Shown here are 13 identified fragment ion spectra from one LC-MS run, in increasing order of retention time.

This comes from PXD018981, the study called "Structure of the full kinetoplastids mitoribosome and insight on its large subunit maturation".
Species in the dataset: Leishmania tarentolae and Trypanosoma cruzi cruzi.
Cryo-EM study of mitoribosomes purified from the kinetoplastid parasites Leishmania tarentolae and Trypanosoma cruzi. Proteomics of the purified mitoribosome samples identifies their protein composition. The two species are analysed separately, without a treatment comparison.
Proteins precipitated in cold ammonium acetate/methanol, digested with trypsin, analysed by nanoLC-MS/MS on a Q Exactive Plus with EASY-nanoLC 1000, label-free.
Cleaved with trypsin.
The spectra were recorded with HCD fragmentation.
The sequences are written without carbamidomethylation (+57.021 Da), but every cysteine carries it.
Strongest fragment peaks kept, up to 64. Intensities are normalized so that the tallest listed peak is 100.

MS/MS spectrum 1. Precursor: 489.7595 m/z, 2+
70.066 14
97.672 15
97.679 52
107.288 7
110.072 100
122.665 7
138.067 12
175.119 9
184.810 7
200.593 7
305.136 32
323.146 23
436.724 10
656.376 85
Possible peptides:
* NAHPPSLSR 0.90
Fragment ions:
imm P: 70.066
imm H: 110.072
y1: 175.119
b3-H2O: 305.136
b3: 323.146
y6: 656.376

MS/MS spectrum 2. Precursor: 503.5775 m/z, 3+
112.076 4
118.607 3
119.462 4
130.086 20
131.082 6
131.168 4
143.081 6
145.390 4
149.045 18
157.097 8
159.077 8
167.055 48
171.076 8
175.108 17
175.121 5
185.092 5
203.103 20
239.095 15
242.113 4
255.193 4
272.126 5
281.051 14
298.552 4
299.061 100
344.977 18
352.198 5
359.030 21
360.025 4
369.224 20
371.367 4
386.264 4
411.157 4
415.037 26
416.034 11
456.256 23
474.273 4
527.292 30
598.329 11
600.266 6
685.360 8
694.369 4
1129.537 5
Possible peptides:
* TTSTASSTSSAASPPR 0.90
Fragment ions:
a2: 175.108
y1: 175.121
b2-H2O: 185.092
b2: 203.103
b3-H2O: 272.126
y3-NH3: 352.198
y3: 369.224
y4: 456.256
y5: 527.292
y6: 598.329
y7: 685.360

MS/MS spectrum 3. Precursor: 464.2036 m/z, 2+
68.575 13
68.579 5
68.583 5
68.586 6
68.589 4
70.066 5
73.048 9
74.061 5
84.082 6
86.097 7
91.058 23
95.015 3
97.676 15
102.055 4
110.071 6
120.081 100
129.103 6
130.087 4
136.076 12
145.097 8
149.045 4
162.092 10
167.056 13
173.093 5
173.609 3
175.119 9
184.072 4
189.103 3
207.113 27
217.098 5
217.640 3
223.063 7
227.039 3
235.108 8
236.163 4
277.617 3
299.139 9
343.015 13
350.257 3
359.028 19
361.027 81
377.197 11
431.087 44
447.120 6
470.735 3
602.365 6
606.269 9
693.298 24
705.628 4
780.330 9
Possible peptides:
* FSSGGDAMR 0.95
Fragment ions:
imm F: 120.081
y1: 175.119
a2: 207.113
b2-H2O: 217.098
b2: 235.108
y3: 377.197
y6: 606.269
y7: 693.298
y8: 780.330

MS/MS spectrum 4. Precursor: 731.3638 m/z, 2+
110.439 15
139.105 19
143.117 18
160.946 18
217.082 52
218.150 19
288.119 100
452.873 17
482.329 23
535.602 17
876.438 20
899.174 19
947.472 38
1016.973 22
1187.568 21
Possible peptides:
* SEAVQASGQSVAEAK 0.90
Fragment ions:
b2: 217.082
y2: 218.150
b3: 288.119
y9: 876.438
y10: 947.472

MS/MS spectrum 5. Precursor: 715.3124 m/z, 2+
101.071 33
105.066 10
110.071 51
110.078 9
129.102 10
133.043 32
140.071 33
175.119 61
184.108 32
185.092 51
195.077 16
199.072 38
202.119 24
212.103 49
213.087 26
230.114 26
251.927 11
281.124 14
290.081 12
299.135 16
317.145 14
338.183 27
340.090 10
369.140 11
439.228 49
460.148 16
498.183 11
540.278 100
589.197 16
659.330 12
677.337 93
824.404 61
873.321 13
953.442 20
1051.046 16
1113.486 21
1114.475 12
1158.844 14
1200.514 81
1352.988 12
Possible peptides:
* QTSCEFHTTYR 0.99
Fragment ions:
a1: 101.071
imm H: 110.071
imm C(cam): 133.043
y1: 175.119
a2: 202.119
b2-H2O: 212.103
b2-NH3: 213.087
b2: 230.114
internal CE: 290.081
b3-H2O: 299.135
b3: 317.145
y2: 338.183
y3: 439.228
b4-NH3: 460.148
y4: 540.278
b5-NH3: 589.197
y5-H2O: 659.330
y5: 677.337
y6: 824.404
b7-NH3: 873.321
y7: 953.442
y8: 1113.486
y9: 1200.514

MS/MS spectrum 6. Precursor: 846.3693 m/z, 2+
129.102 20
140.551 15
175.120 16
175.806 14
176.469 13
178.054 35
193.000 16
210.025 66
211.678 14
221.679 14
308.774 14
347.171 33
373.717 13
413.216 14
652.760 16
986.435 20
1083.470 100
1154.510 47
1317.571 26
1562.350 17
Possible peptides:
* GPGYYAPPMEGEHMR 0.90
Fragment ions:
y1: 175.120
y9: 1083.470
y10: 1154.510
y11: 1317.571

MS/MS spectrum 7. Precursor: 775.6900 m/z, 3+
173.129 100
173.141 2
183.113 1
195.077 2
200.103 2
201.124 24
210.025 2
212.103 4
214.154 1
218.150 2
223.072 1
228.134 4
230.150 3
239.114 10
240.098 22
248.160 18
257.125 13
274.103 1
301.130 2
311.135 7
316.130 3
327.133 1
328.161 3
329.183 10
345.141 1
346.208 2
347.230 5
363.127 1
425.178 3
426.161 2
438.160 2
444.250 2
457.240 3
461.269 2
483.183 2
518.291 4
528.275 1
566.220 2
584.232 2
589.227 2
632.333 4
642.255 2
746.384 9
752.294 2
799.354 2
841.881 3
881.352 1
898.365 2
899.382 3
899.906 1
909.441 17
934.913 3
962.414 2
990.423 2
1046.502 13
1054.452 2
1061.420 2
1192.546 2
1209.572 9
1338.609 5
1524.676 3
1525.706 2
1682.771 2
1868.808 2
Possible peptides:
* TVQQADGTWEYHYNNGNVTK 0.99
Fragment ions:
a2: 173.129
b2-H2O: 183.113
internal QA: 200.103
b2: 201.124
internal VQ: 228.134
y2-H2O: 230.150
y2: 248.160
internal QQ: 257.125
internal DGT: 274.103
internal YH: 301.130
internal WE: 316.130
internal QQA: 328.161
b3: 329.183
internal ADGT: 345.141
y3: 347.230
y4-NH3: 444.250
b4: 457.240
y4: 461.269
y5: 518.291
b5: 528.275
y6: 632.333
y7: 746.384
y14²⁺: 841.881
y15²⁺: 899.382
y8: 909.441
y16²⁺: 934.913
y17-NH3²⁺: 990.423
y9: 1046.502
y18-NH3²⁺: 1054.452
y10-NH3: 1192.546
y10: 1209.572
y11: 1338.609
y12: 1524.676
y14: 1682.771
y16: 1868.808

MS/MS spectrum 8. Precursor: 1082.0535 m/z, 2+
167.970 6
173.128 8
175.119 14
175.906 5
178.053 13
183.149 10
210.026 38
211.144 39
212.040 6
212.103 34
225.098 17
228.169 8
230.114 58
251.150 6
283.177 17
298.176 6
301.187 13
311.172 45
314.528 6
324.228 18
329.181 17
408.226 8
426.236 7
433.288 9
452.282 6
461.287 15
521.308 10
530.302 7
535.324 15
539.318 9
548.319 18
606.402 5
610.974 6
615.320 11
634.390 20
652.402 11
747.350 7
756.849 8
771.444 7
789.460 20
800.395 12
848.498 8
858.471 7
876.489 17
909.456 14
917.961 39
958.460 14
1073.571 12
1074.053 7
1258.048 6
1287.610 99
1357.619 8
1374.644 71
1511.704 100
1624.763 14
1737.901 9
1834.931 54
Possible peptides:
* GATVPLIHSPTMSAGQGGGPATR 0.99
Fragment ions:
y1: 175.119
internal PL-CO: 183.149
internal PL: 211.144
b3-H2O: 212.103
internal HS: 225.098
b3: 230.114
internal IH: 251.150
internal TVP: 298.176
a4: 301.187
b4-H2O: 311.172
internal PLI: 324.228
b4: 329.181
b5-H2O: 408.226
b5: 426.236
internal PLIH: 461.287
b6-H2O: 521.308
b6: 539.318
internal PLIHS: 548.319
y7: 615.320
b7-H2O: 634.390
b7: 652.402
y16-H2O²⁺: 747.350
b8-H2O: 771.444
b8: 789.460
y9: 800.395
a9: 848.498
b9-H2O: 858.471
b9: 876.489
y19-NH3²⁺: 909.456
y19²⁺: 917.961
y11: 958.460
y14: 1287.610
y15-NH3: 1357.619
y15: 1374.644
y16: 1511.704
y17: 1624.763
y18: 1737.901
y19: 1834.931

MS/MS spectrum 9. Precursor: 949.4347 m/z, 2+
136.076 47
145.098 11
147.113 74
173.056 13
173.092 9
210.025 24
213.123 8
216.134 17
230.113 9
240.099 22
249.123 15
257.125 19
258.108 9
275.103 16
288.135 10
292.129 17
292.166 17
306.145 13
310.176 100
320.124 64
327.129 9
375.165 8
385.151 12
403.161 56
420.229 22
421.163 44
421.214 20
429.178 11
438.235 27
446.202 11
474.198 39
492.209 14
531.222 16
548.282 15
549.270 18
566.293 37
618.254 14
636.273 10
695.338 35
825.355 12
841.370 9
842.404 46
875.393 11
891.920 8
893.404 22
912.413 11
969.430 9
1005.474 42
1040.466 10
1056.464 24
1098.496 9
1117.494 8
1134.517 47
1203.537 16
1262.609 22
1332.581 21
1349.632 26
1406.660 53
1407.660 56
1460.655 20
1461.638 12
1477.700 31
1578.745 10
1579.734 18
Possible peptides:
* DGFTAGSKEYFEQQYK 0.99
Fragment ions:
imm Y: 136.076
internal TA-CO: 145.098
y1: 147.113
b2: 173.056
internal TA: 173.092
internal SK: 216.134
internal TAG: 230.113
internal EQ-H2O: 240.099
internal FT: 249.123
internal QQ: 257.125
internal EQ: 258.108
internal GFT-H2O: 288.135
a3: 292.129
y2-H2O: 292.166
internal GFT: 306.145
y2: 310.176
b3: 320.124
b4-H2O: 403.161
y3-NH3: 421.214
y3: 438.235
b5-H2O: 474.198
b5: 492.209
b6-H2O: 531.222
y4-H2O: 548.282
y4-NH3: 549.270
y4: 566.293
b7-H2O: 618.254
y5: 695.338
y6: 842.404
b9-H2O: 875.393
y15²⁺: 891.920
b9: 893.404
y7: 1005.474
b10: 1056.464
y8-NH3: 1117.494
y8: 1134.517
b11: 1203.537
y9: 1262.609
b12: 1332.581
y10: 1349.632
y11: 1406.660
y11 isotope: 1407.660
y12: 1477.700
y13: 1578.745

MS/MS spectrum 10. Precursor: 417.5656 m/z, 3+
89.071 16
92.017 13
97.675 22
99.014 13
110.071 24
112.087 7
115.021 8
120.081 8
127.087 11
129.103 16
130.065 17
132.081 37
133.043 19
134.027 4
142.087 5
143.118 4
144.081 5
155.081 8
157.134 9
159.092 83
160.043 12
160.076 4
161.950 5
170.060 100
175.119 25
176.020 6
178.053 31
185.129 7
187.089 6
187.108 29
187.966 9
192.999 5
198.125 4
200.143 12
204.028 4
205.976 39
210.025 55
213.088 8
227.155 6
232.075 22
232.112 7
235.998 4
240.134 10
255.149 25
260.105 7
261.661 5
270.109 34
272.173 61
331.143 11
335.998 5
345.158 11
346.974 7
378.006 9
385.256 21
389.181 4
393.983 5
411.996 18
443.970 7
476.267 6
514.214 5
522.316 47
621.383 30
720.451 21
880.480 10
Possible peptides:
* WLACVVHIPR 0.99
Fragment ions:
imm H: 110.071
imm R-NH3: 112.087
imm C(cam): 133.043
imm W: 159.092
y1: 175.119
y2-NH3: 255.149
y4²⁺: 261.661
y2: 272.173
internal ACV: 331.143
internal LAC: 345.158
y3: 385.256
y8²⁺: 476.267
y4: 522.316
y5: 621.383
y6: 720.451
y7: 880.480

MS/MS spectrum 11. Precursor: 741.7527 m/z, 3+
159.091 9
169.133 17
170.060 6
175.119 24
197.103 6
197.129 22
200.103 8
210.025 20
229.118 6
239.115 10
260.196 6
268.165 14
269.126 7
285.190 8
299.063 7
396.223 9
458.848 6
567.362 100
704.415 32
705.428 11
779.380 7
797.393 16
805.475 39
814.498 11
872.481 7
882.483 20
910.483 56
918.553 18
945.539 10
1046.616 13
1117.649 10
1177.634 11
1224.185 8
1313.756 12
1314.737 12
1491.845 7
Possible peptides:
* GRTFTFSIPVAQLTHPPVVR 0.90
Fragment ions:
internal PV-CO: 169.133
y1: 175.119
b2-NH3: 197.103
internal PV: 197.129
internal AQ: 200.103
internal TH: 239.115
internal PVA: 268.165
internal PVAQ: 396.223
y5: 567.362
y6: 704.415
y13-NH3²⁺: 705.428
b7-H2O: 779.380
b7: 797.393
y7: 805.475
a8: 882.483
b8: 910.483
y8: 918.553
y9: 1046.616
y10: 1117.649
b11: 1177.634
y12: 1313.756

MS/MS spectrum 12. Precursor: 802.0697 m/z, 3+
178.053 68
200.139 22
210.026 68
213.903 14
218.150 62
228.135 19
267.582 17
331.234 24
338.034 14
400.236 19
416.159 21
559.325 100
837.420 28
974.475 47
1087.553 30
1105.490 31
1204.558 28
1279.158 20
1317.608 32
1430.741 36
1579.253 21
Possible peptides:
* LDTGFREGDNVLIHYDPMLAK 0.90
Fragment ions:
y2-H2O: 200.139
y2: 218.150
y3: 331.234
internal HYD: 416.159
y5: 559.325
y7: 837.420
y8: 974.475
y9: 1087.553
b10: 1105.490
b11: 1204.558
b13: 1430.741

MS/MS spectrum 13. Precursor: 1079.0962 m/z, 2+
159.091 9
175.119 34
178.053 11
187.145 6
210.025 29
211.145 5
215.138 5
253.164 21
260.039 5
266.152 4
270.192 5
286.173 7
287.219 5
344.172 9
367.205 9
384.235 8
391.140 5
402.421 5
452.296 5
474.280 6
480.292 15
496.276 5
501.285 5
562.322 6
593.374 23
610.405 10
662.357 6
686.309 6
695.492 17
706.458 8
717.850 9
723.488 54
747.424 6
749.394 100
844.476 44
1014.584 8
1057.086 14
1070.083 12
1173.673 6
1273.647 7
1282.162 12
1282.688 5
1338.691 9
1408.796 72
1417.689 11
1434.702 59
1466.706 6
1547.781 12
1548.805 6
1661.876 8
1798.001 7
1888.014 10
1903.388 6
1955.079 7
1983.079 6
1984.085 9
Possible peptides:
* IRNLLLPPNYVDSSTLWR 0.90
Fragment ions:
imm W: 159.091
y1: 175.119
internal TL-CO: 187.145
internal LP: 211.145
internal TL: 215.138
b2-NH3: 253.164
b2: 270.192
y2-NH3: 344.172
b3-NH3: 367.205
b3: 384.235
y3: 474.280
b4-NH3: 480.292
b5-NH3: 593.374
b5: 610.405
y5: 662.357
internal PPNYVD: 686.309
a6: 695.492
b6-NH3: 706.458
y12²⁺: 717.850
b6: 723.488
y6: 749.394
precursor-H2O²⁺: 1070.083
b12: 1408.796
y12-NH3: 1417.689
y12: 1434.702
y13: 1547.781
y16: 1888.014
a17: 1955.079
b17: 1983.079
b17 isotope: 1984.085